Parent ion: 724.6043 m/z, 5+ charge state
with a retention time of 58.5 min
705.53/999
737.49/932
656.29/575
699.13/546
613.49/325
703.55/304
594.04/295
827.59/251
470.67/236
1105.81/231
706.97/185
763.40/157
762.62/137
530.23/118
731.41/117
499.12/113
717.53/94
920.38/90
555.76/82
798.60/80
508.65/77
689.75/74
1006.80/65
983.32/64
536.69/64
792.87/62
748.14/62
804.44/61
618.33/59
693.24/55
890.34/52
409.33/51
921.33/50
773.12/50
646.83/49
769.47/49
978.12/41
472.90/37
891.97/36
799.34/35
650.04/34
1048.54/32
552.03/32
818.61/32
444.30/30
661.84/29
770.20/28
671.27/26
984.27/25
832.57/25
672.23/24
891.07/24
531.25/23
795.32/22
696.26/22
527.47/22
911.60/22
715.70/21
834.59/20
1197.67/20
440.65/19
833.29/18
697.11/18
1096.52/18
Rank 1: (tmt)-K(tmt)FPIPGHSGDLGDGEEDPSPIQK(tmt)PGK(tmt)
Posterior probability: 99%
Modified residues: a TMT 6/10/11-plex tag on the N-terminus, a TMT 6/10/11-plex tag on K1, a TMT 6/10/11-plex tag on K23 and a TMT 6/10/11-plex tag on K26
Elemental formula: C151[13C]16H264N36[15N]4O48
Error: -0.4 ppm
Backbone bonds with an ion: 7 of 25
Species: Mus musculus
Residues whose order the peaks leave open: K1-L11, G14-E15, P18-K23, P24-K26
Identified fragments: 705.53 -> y9 2+ | 737.49 -> b17 3+ | 656.29 -> b15 3+ | 699.13 -> b16 3+ | 613.49 -> y7 2+ or b14 3+ | 594.04 -> b13 3+ | 827.59 -> y11 2+ | 1105.81 -> b17 2+ | 763.40 -> y10 2+ | 530.23 -> y3 | 717.53 -> b2-NH3 | 920.38 -> y13 2+ | 1006.80 -> y15 2+ | 978.12 -> y14 2+ | 531.25 -> y3 isotope

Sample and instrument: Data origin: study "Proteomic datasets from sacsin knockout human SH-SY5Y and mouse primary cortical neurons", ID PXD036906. Sampled organism(s): Mus musculus. Enzyme used for proteolysis: trypsin. Method used for fragmentation: CID. Fragment m/z values are accurate only to about 0.5.